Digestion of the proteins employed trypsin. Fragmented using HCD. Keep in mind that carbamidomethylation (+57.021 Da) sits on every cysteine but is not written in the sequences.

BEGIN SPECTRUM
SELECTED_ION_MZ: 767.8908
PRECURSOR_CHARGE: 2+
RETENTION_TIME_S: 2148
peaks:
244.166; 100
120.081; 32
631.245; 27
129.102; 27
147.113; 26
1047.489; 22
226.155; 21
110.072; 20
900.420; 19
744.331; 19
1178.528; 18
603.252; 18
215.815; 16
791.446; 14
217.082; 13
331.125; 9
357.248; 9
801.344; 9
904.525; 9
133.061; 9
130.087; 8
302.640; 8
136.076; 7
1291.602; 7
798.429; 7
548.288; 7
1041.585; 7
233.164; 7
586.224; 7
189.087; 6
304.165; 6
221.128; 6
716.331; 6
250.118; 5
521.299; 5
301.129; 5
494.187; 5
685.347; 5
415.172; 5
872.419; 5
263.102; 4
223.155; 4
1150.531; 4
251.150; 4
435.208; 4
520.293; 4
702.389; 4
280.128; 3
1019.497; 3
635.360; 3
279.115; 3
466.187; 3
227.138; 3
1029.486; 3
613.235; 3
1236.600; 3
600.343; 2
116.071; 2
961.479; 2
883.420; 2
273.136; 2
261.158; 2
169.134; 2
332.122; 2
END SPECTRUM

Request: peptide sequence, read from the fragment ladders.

Precursor at m/z 767.8908 and 2+, hence neutral mass 1533.767 Da.

The y-ion series, read from the C-terminus, with a start of 19.018 (water plus a proton):
y1 147.113: +128.095 = K
y2 244.166: +97.053 = P
y3 357.248: +113.082 = L/I
y5 635.360: +278.112 = a gap, perhaps F + M
y ion 791.446: +156.086 = a gap, perhaps R, or G + V
y ion 904.525: +113.079 = L/I
y ion 1041.585: +137.060 = H
Remainder from the last y ion to MH+: 493.19 = a stretch of undetermined residues

b ladder from the N-terminus, baseline proton = 1.007:
b2 217.082: +216.075 = a gap, perhaps D + T, or E + S
b3 331.125: +114.043 = N
b4 494.187: +163.062 = Y
b5 631.245: +137.058 = H
b6 744.331: +113.086 = L/I
b7 801.344: +57.013 = G
b8 900.420: +99.076 = V
b9 1047.489: +147.069 = F
b10 1178.528: +131.039 = M
b11 1291.602: +113.074 = L/I
Final b -> MH+ less water: 225.16 = a gap, perhaps K + P

Combined: [216.075 Da]NYHLGVFMLPK. These steps give only the mass of each gap. L is written for L/I.

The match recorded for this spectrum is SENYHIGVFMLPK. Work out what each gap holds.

The gap of 216.075 is SE, calculated 216.075.
Peptide mass: 1533.765 Da (calculated).

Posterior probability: 99%
Peak identities: imm. H (110.072) | imm. F (120.081) | y1-H2O (129.102) | y1-NH3 (130.087) | imm. Y (136.076) | y1 (147.113) | a2 (189.087) | b2 (217.082) | internal-HI-CO (223.155) | y2-H2O (226.155) | y2-NH3 (227.138) | y2 (244.166) | internal-HI (251.150) | internal-YH-CO (273.136) | internal-FM (279.115) | internal-YH (301.129) | internal-GVF (304.165) | b3 (331.125) | y3 (357.248) | internal-NYH (415.172) | internal-GVFM (435.208) | b4 (494.187) | y9++ (521.299) | a5 (603.252) | b5-H2O (613.235) | b5 (631.245) | y5 (635.360) | a6 (716.331) | b6 (744.331) | y7 (791.446) | b7 (801.344) | b8 (900.420) | y8 (904.525) | a9 (1019.497) | b9-H2O (1029.486) | y9 (1041.585) | b9 (1047.489) | a10 (1150.531) | b10 (1178.528) | b11 (1291.602)